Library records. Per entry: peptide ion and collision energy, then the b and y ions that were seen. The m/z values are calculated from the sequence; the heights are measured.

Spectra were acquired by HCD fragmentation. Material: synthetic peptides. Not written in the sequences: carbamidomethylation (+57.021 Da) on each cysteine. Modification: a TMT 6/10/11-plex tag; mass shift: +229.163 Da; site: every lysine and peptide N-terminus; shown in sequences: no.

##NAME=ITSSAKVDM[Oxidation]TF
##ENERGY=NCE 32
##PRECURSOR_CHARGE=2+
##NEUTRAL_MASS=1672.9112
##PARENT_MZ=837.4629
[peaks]
267.1339 1% <y(2)>
343.2543 23% <b(1)>
444.3019 8% <b(2)>
523.8342 12% <b(6)++>
531.3340 4% <b(3)>
573.3683 13% <b(7)++>
618.3660 4% <b(4)>
630.8818 100% <b(8)++>
689.4031 3% <b(5)>
704.3995 7% <b(9)++>
754.9233 5% <b(10)++>
1056.5597 1% <y(7)>
1230.6238 1% <y(9)>
1331.6714 3% <y(10)>

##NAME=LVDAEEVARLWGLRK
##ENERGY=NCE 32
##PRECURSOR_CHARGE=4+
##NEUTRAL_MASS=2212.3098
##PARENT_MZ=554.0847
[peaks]
443.2890 33% <y(9)+++>
486.3032 67% <y(10)+++>
552.9964 100% <y(12)+++>
557.3496 67% <b(3)>
757.4293 33% <b(5)>

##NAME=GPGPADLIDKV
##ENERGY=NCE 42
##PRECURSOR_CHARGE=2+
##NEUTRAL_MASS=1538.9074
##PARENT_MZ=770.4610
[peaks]
287.1917 65% <b(1)>
384.2444 7% <b(2)>
441.2659 30% <b(3)>
475.3441 100% <y(2)>
538.3187 2% <b(4)>
550.3317 2% <y(8)++>
590.3711 29% <y(3)>
609.3558 12% <b(5)>
627.3688 5% <y(10)++>
703.4551 18% <y(4)>
711.9215 5% <b(10)++>
724.3827 89% <b(6)>
816.5392 29% <y(5)>
837.4668 22% <b(7)>
931.5662 8% <y(6)>
950.5508 10% <b(8)>
1002.6033 4% <y(7)>
1065.5778 32% <b(9)>
1099.6560 8% <y(8)>
1156.6775 4% <y(9)>
1253.7302 9% <y(10)>

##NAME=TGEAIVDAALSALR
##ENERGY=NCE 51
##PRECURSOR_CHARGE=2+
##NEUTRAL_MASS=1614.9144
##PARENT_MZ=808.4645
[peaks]
175.1190 84% <y(1)>
288.2030 9% <y(2)>
331.2179 21% <b(1)>
359.2401 9% <y(3)>
388.2393 17% <b(2)>
446.2722 8% <y(4)>
517.2819 83% <b(3)>
559.3562 3% <y(5)>
588.3190 100% <b(4)>
630.3933 3% <y(6)>
701.4031 73% <b(5)>
800.4716 6% <b(6)>
816.4574 2% <y(8)>
915.4985 35% <b(7)>
986.5356 7% <b(8)>
1057.5728 3% <b(9)>
1099.6470 1% <y(11)>

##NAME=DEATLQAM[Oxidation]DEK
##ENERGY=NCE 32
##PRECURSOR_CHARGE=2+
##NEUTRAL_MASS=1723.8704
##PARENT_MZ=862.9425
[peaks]
345.1971 38% <b(1)>
376.2757 44% <y(1)>
474.2397 44% <b(2)>
505.3183 100% <y(2)>
545.2769 38% <b(3)>
620.3453 19% <y(3)>
646.3245 44% <b(4)>
759.4086 44% <b(5)>
767.3807 12% <y(4)>
838.4178 19% <y(5)>
887.4672 62% <b(6)>
958.5043 31% <b(7)>
966.4764 12% <y(6)>
1079.5604 6% <y(7)>
1180.6082 12% <y(8)>
1220.5667 19% <b(9)>
1251.6453 6% <y(9)>
1349.6093 6% <b(10)>

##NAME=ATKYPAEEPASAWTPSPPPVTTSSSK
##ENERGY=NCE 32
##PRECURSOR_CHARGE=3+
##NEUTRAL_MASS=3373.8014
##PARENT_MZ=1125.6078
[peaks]
301.2073 1% <b(1)>
376.2757 2% <y(1)>
461.7917 2% <b(4)++>
463.3078 2% <y(2)>
518.2978 4% <y(8)++>
545.8367 2% <b(6)++>
550.3398 3% <y(3)>
566.8242 27% <y(9)++>
610.3580 7% <b(7)++>
615.3506 100% <y(10)++>
637.3718 4% <y(4)>
658.8666 3% <y(11)++>
674.8793 19% <b(8)++>
707.3930 8% <y(12)++>
723.4056 5% <b(9)++>
738.4195 5% <y(5)>
757.9168 5% <y(13)++>
758.9242 14% <b(10)++>
802.4402 22% <b(11)++>
837.9588 43% <b(12)++>
839.4672 8% <y(6)>
922.5762 8% <b(4)>
930.9985 21% <b(13)++>
938.5356 1% <y(7)>
981.5223 38% <b(14)++>
1035.5884 10% <y(8)>
1073.5647 6% <b(16)++>
1090.6661 2% <b(6)>
1132.6411 16% <y(9)>
1219.7087 3% <b(7)>
1229.6938 27% <y(10)>
1316.7260 5% <y(11)>
1348.7513 7% <b(8)>
1413.7787 23% <y(12)>
1514.8263 3% <y(13)>
1516.8412 1% <b(10)>
1674.9103 1% <b(12)>
1962.0374 1% <b(14)>

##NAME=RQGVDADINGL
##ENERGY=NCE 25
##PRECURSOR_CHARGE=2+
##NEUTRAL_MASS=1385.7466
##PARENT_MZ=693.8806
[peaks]
189.1234 4% <y(2)>
303.1663 8% <y(3)>
386.2713 3% <b(1)>
393.2270 52% <b(5)++>
416.2504 3% <y(4)>
428.7455 4% <b(6)++>
486.2590 100% <b(7)++>
514.3299 1% <b(2)>
542.8011 15% <b(8)++>
599.8225 43% <b(9)++>
602.3144 8% <y(6)>
628.3333 25% <b(10)++>
670.4198 2% <b(4)>
785.4467 17% <b(5)>
971.5108 9% <b(7)>
1084.5948 5% <b(8)>
1198.6378 2% <b(9)>

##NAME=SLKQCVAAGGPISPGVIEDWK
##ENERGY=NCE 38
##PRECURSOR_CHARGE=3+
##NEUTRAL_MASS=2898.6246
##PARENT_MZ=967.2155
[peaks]
317.2022 8% <b(1)>
376.2757 35% <y(1)>
394.2757 4% <b(3)++>
430.2863 5% <b(2)>
458.3050 6% <b(4)++>
538.3204 36% <b(5)++>
562.3550 79% <y(2)>
586.8293 11% <y(8)++>
587.8546 36% <b(6)++>
623.3731 62% <b(7)++>
630.3453 2% <y(9)++>
658.8917 40% <b(8)++>
677.3820 25% <y(3)>
686.8873 3% <y(10)++>
687.4024 41% <b(9)++>
715.9131 100% <b(10)++>
764.4395 10% <b(11)++>
787.5442 7% <b(3)>
806.4246 30% <y(4)>
820.9816 25% <b(12)++>
864.4976 17% <b(13)++>
915.6028 5% <b(4)>
919.5087 23% <y(5)>
941.5347 3% <b(15)++>
1018.5771 8% <y(6)>
1047.6110 4% <b(17)++>
1075.5985 14% <y(7)>
1169.6456 1% <b(19)++>
1172.6512 37% <y(8)>
1174.7018 10% <b(6)>
1245.7389 8% <b(7)>
1259.6833 13% <y(9)>
1316.7761 5% <b(8)>
1372.7673 4% <y(10)>
1373.7975 7% <b(9)>
1430.8190 8% <b(10)>
1469.8202 2% <y(11)>
1583.8630 2% <y(13)>
1727.9878 1% <b(13)>